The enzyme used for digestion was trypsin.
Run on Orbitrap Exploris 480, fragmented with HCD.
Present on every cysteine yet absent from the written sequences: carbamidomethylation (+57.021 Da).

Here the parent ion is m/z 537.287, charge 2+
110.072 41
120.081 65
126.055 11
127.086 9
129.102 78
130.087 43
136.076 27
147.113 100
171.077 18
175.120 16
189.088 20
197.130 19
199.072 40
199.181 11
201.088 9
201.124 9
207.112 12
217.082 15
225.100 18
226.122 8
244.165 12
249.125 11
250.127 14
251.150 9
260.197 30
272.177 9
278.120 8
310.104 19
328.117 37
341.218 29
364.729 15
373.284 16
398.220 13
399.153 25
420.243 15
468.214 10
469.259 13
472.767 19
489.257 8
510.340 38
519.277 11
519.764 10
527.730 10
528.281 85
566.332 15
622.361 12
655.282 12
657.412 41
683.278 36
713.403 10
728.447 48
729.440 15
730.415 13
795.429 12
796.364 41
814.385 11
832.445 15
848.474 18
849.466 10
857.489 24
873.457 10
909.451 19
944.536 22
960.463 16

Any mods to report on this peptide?
No, there is none to report.

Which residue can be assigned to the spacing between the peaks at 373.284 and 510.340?
It works out to 137.056, which fits histidine (H) (residue mass 137.059).

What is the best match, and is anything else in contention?
ESEAFHLIK, 99%

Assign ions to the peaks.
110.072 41 Imm-H
120.081 65 Imm-F
126.055 11 n/a
127.086 9 n/a
129.102 78 y1-H2O
130.087 43 y1-NH3
136.076 27 n/a
147.113 100 y1
171.077 18 n/a
175.120 16 n/a
189.088 20 a2
197.130 19 n/a
199.072 40 b2-H2O
199.181 11 n/a
201.088 9 int. EA
201.124 9 n/a
207.112 12 n/a
217.082 15 b2
225.100 18 n/a
226.122 8 n/a
244.165 12 n/a
249.125 11 n/a
250.127 14 n/a
251.150 9 int. HL
260.197 30 y2
272.177 9 n/a
278.120 8 n/a
310.104 19 n/a
328.117 37 b3-H2O
341.218 29 n/a
364.729 15 y6²⁺
373.284 16 y3
398.220 13 int. FHL
399.153 25 b4-H2O
420.243 15 y7-H2O²⁺
468.214 10 n/a
469.259 13 int. AFHL
472.767 19 y8²⁺
489.257 8 n/a
510.340 38 y4
519.277 11 n/a
519.764 10 n/a
527.730 10 n/a
528.281 85 precursor-H2O²⁺
566.332 15 n/a
622.361 12 n/a
655.282 12 n/a
657.412 41 y5
683.278 36 b6-H2O
713.403 10 n/a
728.447 48 y6
729.440 15 n/a
730.415 13 n/a
795.429 12 n/a
796.364 41 b7-H2O
814.385 11 b7
832.445 15 n/a
848.474 18 n/a
849.466 10 n/a
857.489 24 y7
873.457 10 n/a
909.451 19 b8-H2O
944.536 22 y8
960.463 16 n/a

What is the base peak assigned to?
m/z 147.113 represents y1, namely the last residue (K), charge 1+.

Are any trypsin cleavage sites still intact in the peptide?
Missed sites: 0.

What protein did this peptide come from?
Golgin subfamily A member 1 (Golga1, Q9CW79), residues 701 to 709.